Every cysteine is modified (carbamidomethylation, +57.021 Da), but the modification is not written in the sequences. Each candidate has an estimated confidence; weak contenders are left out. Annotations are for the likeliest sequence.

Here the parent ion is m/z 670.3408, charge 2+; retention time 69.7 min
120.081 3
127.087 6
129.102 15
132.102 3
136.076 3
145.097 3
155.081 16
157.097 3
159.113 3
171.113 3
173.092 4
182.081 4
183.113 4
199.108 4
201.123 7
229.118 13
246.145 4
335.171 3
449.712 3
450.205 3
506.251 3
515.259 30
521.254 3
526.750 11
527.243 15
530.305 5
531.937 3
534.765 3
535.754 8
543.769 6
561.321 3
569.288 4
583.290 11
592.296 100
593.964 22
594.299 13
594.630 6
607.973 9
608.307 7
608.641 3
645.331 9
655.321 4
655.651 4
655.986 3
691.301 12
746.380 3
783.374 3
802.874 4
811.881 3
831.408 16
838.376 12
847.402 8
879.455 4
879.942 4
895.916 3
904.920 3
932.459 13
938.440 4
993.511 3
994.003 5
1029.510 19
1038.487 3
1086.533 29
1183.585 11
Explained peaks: 132.10 (y1) | 246.15 (y2) | 530.31 (y5) | 645.33 (y6) | 831.41 (y7) | 932.46 (y8) | 1029.51 (y9) | 515.26 (y9++) | 1086.53 (y10) | 543.77 (y10++) | 1183.59 (y11) | 592.30 (y11++) | 157.10 (b2) | 229.12 (y2-NH3) | 506.25 (y9-H2O++) | 534.77 (y10-H2O++) | 583.29 (y11-H2O++) | 129.10 (a2) | 127.09 (PG-CO internal) | 155.08 (PG internal) | 171.11 (PT-CO internal) | 199.11 (PT internal)
Sequence: GVPGPTWDRGANL (high, 99%)
Modified residues: none
Chemical formula: C59H90N18O18
Calculated mass: 1338.6680 Da
Intensity explained: 58%
Bond coverage: 9 of 12
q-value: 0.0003
Source protein: ATP-dependent RNA helicase A (DHX9, Q08211)
Protein positions: 133-145
Species: Homo sapiens

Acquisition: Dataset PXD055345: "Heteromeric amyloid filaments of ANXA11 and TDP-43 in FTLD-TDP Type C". organism=Homo sapiens. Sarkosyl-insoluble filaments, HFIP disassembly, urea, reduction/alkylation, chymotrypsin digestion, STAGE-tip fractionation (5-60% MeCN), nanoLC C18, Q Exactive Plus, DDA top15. The sample: material: prefrontal cortex, sarkosyl-insoluble filament extract; clinical group: FTLD-TDP type C; extract: sarkosyl-insoluble, chymotrypsin digest; fraction: 3. Digestion of the proteins employed chymotrypsin. Instrument and fragmentation method: Q Exactive Plus, HCD.